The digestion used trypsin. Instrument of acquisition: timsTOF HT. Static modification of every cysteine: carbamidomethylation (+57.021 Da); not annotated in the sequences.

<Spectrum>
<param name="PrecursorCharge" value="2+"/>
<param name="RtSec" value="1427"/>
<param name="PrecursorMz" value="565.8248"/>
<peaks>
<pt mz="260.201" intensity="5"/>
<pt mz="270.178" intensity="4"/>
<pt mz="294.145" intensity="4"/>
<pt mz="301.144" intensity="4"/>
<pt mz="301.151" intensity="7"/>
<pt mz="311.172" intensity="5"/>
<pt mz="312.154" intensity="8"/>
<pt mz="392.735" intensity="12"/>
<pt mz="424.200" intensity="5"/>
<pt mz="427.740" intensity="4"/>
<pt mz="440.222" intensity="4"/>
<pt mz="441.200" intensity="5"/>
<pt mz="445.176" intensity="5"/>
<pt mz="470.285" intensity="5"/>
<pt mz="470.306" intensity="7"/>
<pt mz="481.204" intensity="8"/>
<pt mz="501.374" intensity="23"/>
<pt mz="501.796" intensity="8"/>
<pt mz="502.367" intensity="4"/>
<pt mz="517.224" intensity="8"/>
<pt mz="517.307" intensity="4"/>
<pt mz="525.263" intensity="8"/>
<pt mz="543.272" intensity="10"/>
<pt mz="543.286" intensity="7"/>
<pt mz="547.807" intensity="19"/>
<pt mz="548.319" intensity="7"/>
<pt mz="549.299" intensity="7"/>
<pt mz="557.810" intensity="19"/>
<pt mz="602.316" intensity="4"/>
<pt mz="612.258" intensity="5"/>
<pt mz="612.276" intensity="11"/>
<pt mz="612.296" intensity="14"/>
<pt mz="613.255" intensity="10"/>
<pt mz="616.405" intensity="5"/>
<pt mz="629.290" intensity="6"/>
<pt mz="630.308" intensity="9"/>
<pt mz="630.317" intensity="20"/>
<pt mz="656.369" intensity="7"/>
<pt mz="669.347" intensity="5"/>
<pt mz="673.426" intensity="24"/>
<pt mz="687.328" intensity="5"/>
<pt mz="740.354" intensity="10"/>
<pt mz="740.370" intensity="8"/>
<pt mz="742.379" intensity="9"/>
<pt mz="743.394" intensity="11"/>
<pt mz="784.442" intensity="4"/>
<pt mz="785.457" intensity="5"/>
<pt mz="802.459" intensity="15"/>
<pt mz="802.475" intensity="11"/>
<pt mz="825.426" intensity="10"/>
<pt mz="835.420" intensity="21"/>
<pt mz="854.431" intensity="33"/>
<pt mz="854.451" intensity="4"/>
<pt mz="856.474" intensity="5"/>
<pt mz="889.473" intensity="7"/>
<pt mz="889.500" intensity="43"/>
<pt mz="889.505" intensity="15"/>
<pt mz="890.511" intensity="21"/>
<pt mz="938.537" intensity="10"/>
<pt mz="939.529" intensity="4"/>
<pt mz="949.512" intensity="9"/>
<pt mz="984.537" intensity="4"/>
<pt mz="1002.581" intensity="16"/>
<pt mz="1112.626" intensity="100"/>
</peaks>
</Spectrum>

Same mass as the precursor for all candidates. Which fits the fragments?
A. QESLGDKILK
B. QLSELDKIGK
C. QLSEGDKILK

C
How many b and y ions match? 7 for A, 6 for B and 9 for C.

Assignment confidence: high
Annotated peaks: {"y8": 889.500, "b8-NH3": 854.431, "y6": 673.426, "y4": 501.374, "y8 isotope": 890.511, "y9": 1002.581, "y7-H2O++": 392.735, "y7": 802.475, "b7-H2O": 740.354, "b6-NH3": 613.255, "y9++": 501.796, "b3-NH3": 312.154, "int. GDK": 301.151, "b3-H2O": 311.172, "y2": 260.201, "b6-H2O": 612.258, "y5": 616.405, "b4-NH3": 441.200, "b9": 984.537}